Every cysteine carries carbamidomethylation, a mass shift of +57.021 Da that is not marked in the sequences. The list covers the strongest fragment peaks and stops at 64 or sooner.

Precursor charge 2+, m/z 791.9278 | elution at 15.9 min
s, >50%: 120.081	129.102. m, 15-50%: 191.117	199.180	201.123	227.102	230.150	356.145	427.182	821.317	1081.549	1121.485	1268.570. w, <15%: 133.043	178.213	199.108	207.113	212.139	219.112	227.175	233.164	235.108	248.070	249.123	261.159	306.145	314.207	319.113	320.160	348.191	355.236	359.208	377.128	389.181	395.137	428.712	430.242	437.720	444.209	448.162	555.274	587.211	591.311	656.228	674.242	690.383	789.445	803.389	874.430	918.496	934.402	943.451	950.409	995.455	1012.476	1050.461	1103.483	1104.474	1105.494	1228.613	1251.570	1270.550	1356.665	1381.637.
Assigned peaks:
y5 591.311
y6 +V 690.383
y7 +V 789.445
y8 +E 918.496
y9 +Y 1081.549
y10 +F 1228.613
y11 +Q 1356.665
b2 +LI 227.175
b3 +Q 355.236
a2 199.180
Imm-F 120.081
Candidate sequences:
1. LIQFYEVVESSLR: very strong, 99%
Modifications: none
Chemical formula: C73H115N17O22
Theoretical neutral mass: 1581.8403 Da
Mass error: +0.5 ppm
Share of listed intensity explained: 25%
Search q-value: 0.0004

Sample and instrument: The digesting enzyme was trypsin. The data come from Orbitrap Fusion Lumos.